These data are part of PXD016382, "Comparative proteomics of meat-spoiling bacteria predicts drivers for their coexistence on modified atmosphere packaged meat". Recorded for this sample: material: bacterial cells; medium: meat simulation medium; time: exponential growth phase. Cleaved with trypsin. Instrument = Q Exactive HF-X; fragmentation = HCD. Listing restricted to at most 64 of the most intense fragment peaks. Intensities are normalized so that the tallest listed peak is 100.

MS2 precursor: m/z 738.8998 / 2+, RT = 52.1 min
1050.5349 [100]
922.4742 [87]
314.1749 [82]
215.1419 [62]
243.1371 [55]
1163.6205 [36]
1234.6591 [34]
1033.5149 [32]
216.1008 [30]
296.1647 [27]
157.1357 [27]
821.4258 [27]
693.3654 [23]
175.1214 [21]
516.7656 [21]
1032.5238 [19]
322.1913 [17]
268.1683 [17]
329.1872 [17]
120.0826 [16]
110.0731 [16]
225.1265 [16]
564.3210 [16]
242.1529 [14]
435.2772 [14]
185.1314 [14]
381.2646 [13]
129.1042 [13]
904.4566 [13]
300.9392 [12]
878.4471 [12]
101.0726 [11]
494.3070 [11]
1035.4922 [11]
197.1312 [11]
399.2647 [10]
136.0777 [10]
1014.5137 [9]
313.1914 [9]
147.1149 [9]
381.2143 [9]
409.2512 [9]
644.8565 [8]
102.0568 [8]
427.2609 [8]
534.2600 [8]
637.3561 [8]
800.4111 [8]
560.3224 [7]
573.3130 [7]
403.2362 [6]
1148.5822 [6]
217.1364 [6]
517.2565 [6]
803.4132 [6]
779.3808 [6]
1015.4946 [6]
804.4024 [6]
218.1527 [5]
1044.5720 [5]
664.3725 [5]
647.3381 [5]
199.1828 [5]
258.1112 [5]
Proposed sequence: ELAIQTQEELFR 99%
Modifications: none
Molecular formula: C65H105N17O22
Precursor mass error: +15.6 ppm
Matched intensity: 74%
Order not shown by the fragments: E1-L2
Assigned peaks:
  101.0726 immonium Q
  102.0568 a1
  120.0826 immonium F
  157.1357 internal LA-CO
  175.1214 y1
  185.1314 internal LA
  215.1419 a2
  225.1265 b2-H2O
  242.1529 internal IQ
  243.1371 b2
  258.1112 internal QE
  296.1647 b3-H2O
  313.1914 internal AIQ
  314.1749 b3
  322.1913 y2
  399.2647 a4
  409.2512 b4-H2O
  427.2609 b4
  435.2772 y3
  516.7656 y8-H2O++
  517.2565 y8-NH3++
  564.3210 y4
  573.3130 y9-H2O++
  693.3654 y5
  803.4132 y6-H2O
  804.4024 y6-NH3
  821.4258 y6
  904.4566 y7-H2O
  922.4742 y7
  1032.5238 y8-H2O
  1033.5149 y8-NH3
  1050.5349 y8
  1163.6205 y9
  1234.6591 y10